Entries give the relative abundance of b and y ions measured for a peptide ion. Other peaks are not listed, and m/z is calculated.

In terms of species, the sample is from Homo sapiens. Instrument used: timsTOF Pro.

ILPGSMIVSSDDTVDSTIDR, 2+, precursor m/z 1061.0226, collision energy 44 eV
599.322 <721> <b6>
706.337 <691> <y6>
712.406 <579> <b7>
811.475 <631> <b8>
898.507 <383> <b9>
906.453 <436> <y8>
1021.480 <714> <y9>
1310.571 <999> <y12>
1409.639 <376> <y13>

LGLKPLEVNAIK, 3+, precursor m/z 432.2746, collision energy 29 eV
260.197 <999> <y2>
442.266 <727> <y8 2+>
445.277 <771> <y4>
506.313 <867> <y9 2+>
544.345 <764> <y5>
673.388 <632> <y6>
751.471 <595> <b7>
786.472 <595> <y7>
850.540 <514> <b8>
883.525 <713> <y8>
1011.620 <521> <y9>
1035.620 <360> <b10>

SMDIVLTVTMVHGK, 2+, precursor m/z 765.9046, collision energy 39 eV
219.080 <358> <b2>
334.107 <999> <b3>
341.193 <505> <y3>
447.191 <347> <b4>
546.259 <251> <b5>
571.302 <335> <y5>
659.343 <247> <b6>
672.350 <557> <y6>
760.391 <324> <b7>
771.418 <748> <y7>
859.459 <166> <b8>
872.466 <774> <y8>
960.507 <240> <b9>
985.550 <862> <y9>
1084.618 <516> <y10>
1197.702 <262> <y11>
1312.729 <181> <y12>

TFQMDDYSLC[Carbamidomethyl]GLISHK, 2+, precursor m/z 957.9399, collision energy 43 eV
284.172 <878> <y2>
371.204 <999> <y3>
377.182 <947> <b3>
484.288 <539> <y4>
508.222 <295> <b4>
623.249 <756> <b5>
654.393 <739> <y6>
738.276 <478> <b6>
814.424 <426> <y7>
901.340 <209> <b7>
927.508 <756> <y8>
1014.540 <869> <y9>
1177.603 <582> <y10>
1318.508 <261> <b11>
1407.657 <582> <y12>
1538.698 <382> <y13>
1666.756 <209> <y14>

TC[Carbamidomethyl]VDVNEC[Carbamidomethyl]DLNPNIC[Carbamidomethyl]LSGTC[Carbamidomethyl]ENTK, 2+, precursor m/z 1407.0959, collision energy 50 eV
361.154 <244> <b3>
476.181 <639> <b4>
575.249 <401> <b5>
689.292 <627> <b6>
809.346 <563> <y7>
818.335 <517> <b7>
896.378 <999> <y8>
978.366 <337> <b8>
1009.462 <424> <y9>
1093.392 <505> <b9>
1169.493 <412> <y10>
1206.477 <465> <b10>
1320.520 <308> <b11>
1493.672 <128> <y13>
1644.699 <52> <b14>

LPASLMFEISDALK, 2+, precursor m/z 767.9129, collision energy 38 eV
446.261 <193> <y4>
482.297 <284> <b5>
533.293 <522> <y5>
613.338 <590> <b6>
646.377 <165> <y6>
889.449 <386> <b8>
922.488 <999> <y8>
1053.529 <641> <y9>
1166.613 <324> <y10>
1253.645 <295> <y11>
1275.629 <119> <b12>
1324.682 <482> <y12>
1388.713 <136> <b13>
1421.734 <335> <y13>

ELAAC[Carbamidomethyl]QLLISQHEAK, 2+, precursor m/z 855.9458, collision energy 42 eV
314.171 <551> <b3>
484.251 <733> <y4>
612.310 <519> <y5>
673.297 <999> <b6>
699.342 <506> <y6>
786.381 <487> <b7>
812.426 <298> <y7>
899.466 <467> <b8>
925.510 <649> <y8>
1038.594 <460> <y9>
1166.653 <149> <y10>
1326.683 <175> <y11>

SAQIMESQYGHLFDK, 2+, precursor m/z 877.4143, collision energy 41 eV
287.135 <524> <b3>
400.219 <370> <b4>
522.292 <450> <y4>
531.260 <549> <b5>
659.351 <617> <y5>
660.302 <549> <b6>
716.373 <999> <y6>
875.393 <314> <b8>
879.436 <604> <y7>
1038.456 <173> <b9>
1094.526 <993> <y9>
1095.478 <278> <b10>
1223.569 <364> <y10>
1232.536 <592> <b11>
1354.610 <314> <y11>
1467.694 <444> <y12>
1492.689 <456> <b13>